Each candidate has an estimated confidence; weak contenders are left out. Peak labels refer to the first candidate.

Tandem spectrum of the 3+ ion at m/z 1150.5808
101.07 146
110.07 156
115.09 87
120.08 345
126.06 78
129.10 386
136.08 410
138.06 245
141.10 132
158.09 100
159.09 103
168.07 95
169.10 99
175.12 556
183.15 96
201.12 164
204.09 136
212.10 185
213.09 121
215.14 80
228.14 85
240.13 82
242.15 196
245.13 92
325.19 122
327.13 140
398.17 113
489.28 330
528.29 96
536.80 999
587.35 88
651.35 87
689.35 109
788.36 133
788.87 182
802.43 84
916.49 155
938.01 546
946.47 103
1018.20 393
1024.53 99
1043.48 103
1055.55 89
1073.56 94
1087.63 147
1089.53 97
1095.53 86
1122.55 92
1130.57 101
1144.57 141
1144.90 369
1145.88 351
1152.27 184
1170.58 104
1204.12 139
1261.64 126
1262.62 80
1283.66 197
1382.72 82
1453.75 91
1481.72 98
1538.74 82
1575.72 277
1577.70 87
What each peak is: 536.80 y9++, 175.12 y1+, 938.01 y16++, 136.08 Y immonium, 1144.90 precursor-NH3+++, 120.08 F immonium, 489.28 y4+, 1575.72 b14+, 1283.66 y11-NH3+, 242.15 internal-IQ, 212.10 internal-PN, 788.87 b14++ 13C, 201.12 internal-IS, 916.49 y8+, 101.07 Q immonium, 1144.57 precursor-H2O+++, 327.13 internal-PND, 1204.12 y21++, 788.36 b14++, 141.10 a2+, 1261.64 y22++, 398.17 b4+, 689.35 y6+, 1170.58 y10-NH3+, 1043.48 b9+, 1130.57 y20++, 158.09 y1-NH3+, 169.10 b2+, 528.29 y9-NH3++, 1073.56 y19++, 245.13 y2-NH3+, 1453.75 y13-NH3+, 1055.55 y9-NH3+, 228.14 internal-NL, 802.43 y7+, 1382.72 y12-NH3+
Suggested sequence: APNDFNLRDFNVGDYIQAVLDRNLAENISR
Match probability: 0.90
Other contenders: none close
Modified residues: none | Error: +2.4 ppm | Matched intensity: 65% | Bonds covered: 13 of 29 | Protein: Glycogen phosphorylase, liver form (PYGL, P06737) | Protein positions: 249-278 | Organism: Homo sapiens | Order not fixed by the main ion series: A1-P2, N3-D4, F5-R8, V12-D14, Y15-D21, A25-E26, N27-S29

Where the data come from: The sample was taken from Homo sapiens. Experimental condition: material: peripheral blood mononuclear cells; treatment: inflammatory stimulation; extract: cytoplasmic protein fraction; method: Q Exactive, shotgun LC-MS/MS. Proteins were subjected to digestion with trypsin. Frag. method: HCD.